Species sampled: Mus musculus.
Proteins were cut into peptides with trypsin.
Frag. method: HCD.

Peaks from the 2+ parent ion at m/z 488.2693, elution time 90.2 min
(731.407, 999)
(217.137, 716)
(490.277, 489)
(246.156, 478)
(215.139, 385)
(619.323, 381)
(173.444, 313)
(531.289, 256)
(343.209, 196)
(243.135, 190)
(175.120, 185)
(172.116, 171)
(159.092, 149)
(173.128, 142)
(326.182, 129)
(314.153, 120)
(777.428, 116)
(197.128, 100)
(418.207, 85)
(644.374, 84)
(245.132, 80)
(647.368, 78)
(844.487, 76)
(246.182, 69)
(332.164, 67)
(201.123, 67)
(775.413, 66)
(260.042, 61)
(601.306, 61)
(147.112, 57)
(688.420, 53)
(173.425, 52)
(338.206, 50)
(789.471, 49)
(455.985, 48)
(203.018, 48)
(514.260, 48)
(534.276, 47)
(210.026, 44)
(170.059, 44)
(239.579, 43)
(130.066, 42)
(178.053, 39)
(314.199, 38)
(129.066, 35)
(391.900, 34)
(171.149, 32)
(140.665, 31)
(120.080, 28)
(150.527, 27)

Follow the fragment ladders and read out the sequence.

The precursor's neutral mass is 974.524 Da, given m/z 488.2693 and charge 2+.

With water plus a proton (19.018) as the starting point, the y ladder from the C-terminus reads:
y1 175.120: +156.102 = R
y2 246.156: +71.036 = A
y4 418.207: +172.051 = tentatively D + G, order unknown
y5 531.289: +113.082 = L/I
y6 644.374: +113.085 = L/I
y7 731.407: +87.033 = S
y8 844.487: +113.080 = L/I
MH+ minus the last y ion: 131.04 = M

Reading from the N-terminal end, the b series starts at a proton (1.007):
b2 245.132: +244.125 = tentatively F + P, or L/I + M, order unknown
b3 332.164: +87.032 = S

Sequence with mass gaps: MLSLL(172.051 Da)AR. Any L could be I.

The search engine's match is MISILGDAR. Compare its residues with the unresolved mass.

Gap 172.051 -> GD (172.048)
Its calculated mass is 974.522 Da, and the precursor gives 974.524.

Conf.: very high
Annotated peaks: 731.407 = y7; 217.137 = a2; 246.156 = y2; 531.289 = y5; 175.120 = y1; 173.128 = IS-CO internal; 314.153 = b3-H2O; 418.207 = y4; 644.374 = y6; 245.132 = b2; 844.487 = y8; 332.164 = b3; 201.123 = IS internal; 514.260 = y5-NH3